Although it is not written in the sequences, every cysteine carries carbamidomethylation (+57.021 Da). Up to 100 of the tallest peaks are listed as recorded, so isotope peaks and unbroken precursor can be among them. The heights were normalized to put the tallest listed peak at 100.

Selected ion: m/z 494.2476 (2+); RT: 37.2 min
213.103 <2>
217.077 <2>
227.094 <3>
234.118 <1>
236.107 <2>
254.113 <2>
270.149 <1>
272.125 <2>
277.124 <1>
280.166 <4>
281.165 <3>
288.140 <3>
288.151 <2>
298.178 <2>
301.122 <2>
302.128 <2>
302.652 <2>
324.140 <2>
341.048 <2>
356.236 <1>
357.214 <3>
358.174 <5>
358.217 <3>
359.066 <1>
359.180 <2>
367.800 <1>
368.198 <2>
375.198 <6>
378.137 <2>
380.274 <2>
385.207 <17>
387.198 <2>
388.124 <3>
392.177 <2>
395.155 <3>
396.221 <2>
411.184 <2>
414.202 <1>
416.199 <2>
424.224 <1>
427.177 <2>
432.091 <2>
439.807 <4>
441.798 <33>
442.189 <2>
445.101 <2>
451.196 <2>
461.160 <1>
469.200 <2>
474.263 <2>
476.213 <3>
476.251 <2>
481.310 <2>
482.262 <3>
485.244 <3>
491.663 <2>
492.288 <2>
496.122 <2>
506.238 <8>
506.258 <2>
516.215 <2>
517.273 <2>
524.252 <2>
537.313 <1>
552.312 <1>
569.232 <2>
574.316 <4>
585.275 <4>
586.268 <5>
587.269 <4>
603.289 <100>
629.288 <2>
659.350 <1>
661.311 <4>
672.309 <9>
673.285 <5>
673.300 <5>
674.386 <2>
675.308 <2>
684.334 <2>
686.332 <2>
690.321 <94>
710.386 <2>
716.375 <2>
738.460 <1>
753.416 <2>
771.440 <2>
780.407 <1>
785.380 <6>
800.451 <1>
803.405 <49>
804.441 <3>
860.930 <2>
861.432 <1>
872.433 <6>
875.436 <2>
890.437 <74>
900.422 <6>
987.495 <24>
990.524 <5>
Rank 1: PSISPMAER
Confidence: 99%
Molecular formula: C41H70N12O14S
Intensity explained: 67%
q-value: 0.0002
Organism: Caulobacter vibrioides
Precursor neutral mass: 986.481 Da
Termini: one end was not made by the enzyme
What each peak is:
mz,ion
280.166,b3-H2O
298.178,b3
357.214,a4
358.174,y3-NH3
359.180,y3-NH3 iso1
375.198,y3
385.207,b4
482.262,b5
485.244,precursor-H2O 2+
506.238,y4
585.275,y5-H2O
586.268,y5-NH3
603.289,y5
672.309,y6-H2O
673.300,y6-NH3
684.334,b7
690.321,y6
803.405,y7
872.433,y8-H2O
890.437,y8
987.495,precursor

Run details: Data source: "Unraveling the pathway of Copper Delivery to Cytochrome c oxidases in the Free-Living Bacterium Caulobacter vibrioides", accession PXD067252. This sample is of Caulobacter vibrioides NA1000 origin. Conditions of this sample: strain: NA1000; material: whole cells. The proteins were cleaved with trypsin. Data were collected on timsTOF Pro.